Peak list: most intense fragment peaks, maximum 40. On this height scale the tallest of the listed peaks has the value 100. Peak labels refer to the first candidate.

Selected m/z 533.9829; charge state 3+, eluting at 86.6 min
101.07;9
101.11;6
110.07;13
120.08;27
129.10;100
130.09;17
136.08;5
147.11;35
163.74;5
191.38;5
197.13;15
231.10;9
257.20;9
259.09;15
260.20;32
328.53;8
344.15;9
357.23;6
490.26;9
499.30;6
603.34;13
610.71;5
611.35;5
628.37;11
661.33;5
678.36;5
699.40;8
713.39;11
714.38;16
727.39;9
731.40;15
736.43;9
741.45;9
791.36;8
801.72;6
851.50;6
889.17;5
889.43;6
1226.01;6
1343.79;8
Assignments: 147.11 y1, 260.20 y2, 490.26 y4, 603.34 y5, 731.40 y6, 736.43 y12^2, 257.20 b2, 129.10 b2^2, 628.37 b5, 741.45 b6, 499.30 b8^2, 130.09 y1-17, 713.39 y6-18, 714.38 y6-17, 611.35 b5-17, 101.11 a1, 231.10 internal EE-28, 259.09 internal EE, 344.15 internal LDD, 101.07 immonium Q
Putative peptide: KKEELLKQLDDLK 0.99
Chemical formula: C71H126N18O23
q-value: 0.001
Taxon: Homo sapiens
Order not shown by the fragments: E3-L5

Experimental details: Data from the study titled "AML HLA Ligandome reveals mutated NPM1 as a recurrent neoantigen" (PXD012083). Sample from Homo sapiens. Recorded for this sample: material: peripheral blood mononuclear cells; clinical group: acute myeloid leukemia; extract: HLA-bound peptides (immunoprecipitation). Digestion: none; peptides measured without protease treatment. Fragmentation mode: HCD.